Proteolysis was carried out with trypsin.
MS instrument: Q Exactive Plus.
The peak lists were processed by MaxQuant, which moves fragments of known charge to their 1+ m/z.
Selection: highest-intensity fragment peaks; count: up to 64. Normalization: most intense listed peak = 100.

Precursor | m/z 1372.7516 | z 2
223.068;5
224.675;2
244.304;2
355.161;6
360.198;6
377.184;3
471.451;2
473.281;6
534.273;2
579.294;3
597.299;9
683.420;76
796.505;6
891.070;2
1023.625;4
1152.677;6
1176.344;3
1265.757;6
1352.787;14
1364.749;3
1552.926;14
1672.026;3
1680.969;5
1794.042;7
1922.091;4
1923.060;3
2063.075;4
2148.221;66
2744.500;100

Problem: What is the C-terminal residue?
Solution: R, arginine.

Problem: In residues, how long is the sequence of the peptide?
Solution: 24 residues long.

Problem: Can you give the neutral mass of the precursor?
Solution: 2743.489 Da. Working: subtract the proton mass 1.00728 from the m/z, then multiply by 2.

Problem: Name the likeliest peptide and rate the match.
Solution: FKGYTPEQLQSLSIENLLPLLNAR
Match confidence: 99%

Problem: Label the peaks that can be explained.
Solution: 355.16 (PEQ internal), 360.20 (y3), 473.28 (y4), 579.29 (b5-18), 597.30 (b5), 683.42 (y6), 796.51 (y7), 1023.63 (y9), 1152.68 (y10), 1265.76 (y11), 1352.79 (y12), 1552.93 (y14), 1680.97 (y15), 1794.04 (y16), 1922.09 (y17), 2148.22 (y19), 2744.50 (p)